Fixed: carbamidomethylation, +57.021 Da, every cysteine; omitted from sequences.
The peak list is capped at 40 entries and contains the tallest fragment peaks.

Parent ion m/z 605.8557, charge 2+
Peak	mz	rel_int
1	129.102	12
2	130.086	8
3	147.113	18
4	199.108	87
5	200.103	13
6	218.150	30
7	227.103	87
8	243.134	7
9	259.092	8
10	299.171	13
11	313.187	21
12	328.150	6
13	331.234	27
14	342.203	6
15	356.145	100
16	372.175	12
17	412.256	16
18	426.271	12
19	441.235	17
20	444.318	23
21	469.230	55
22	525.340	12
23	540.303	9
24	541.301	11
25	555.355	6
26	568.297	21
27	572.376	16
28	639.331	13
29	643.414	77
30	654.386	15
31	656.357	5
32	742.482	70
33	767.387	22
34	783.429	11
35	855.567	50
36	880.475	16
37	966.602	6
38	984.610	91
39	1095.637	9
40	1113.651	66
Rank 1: PEELVAQLLAK, probability 99%
PTMs: none
Elemental formula: C55H95N13O17
Monoisotopic mass: 1209.6969 Da
Intensity explained: 95%
Bonds covered: 10 of 10
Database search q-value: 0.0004
Measured neutral mass: 1209.697 Da
Termini: one end was not made by the enzyme
Order taken from the database: none
Peak labels: y1-H2O (129.10), y1-NH3 (130.09), y1 (147.11), a2 (199.11), internal AQ (200.10), y2 (218.15), b2 (227.10), internal EL (243.13), internal EE (259.09), internal VAQ (299.17), internal AQL (313.19), a3 (328.15), y3 (331.23), internal ELV (342.20), b3 (356.15), internal EEL (372.18), internal LVAQ (412.26), internal AQLL (426.27), a4 (441.24), y4 (444.32), b4 (469.23), a5 (540.30), y5-NH3 (555.36), b5 (568.30), y5 (572.38), b6 (639.33), y6 (643.41), y7 (742.48), b7 (767.39), y8 (855.57), b8 (880.48), y9-H2O (966.60), y9 (984.61), y10-H2O (1095.64), y10 (1113.65)

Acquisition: Organisms in this study: Spodoptera frugiperda and Trichoplusia ni. Sample conditions: strain: High Five; material: cells; extract: tryptic peptides, high pH reversed-phase prefractionated; method: MaxQuant Andromeda peak list, HCD FTMS. Proteins were proteolysed with trypsin. The peak lists were processed by MaxQuant, which moves fragments of known charge to their 1+ m/z.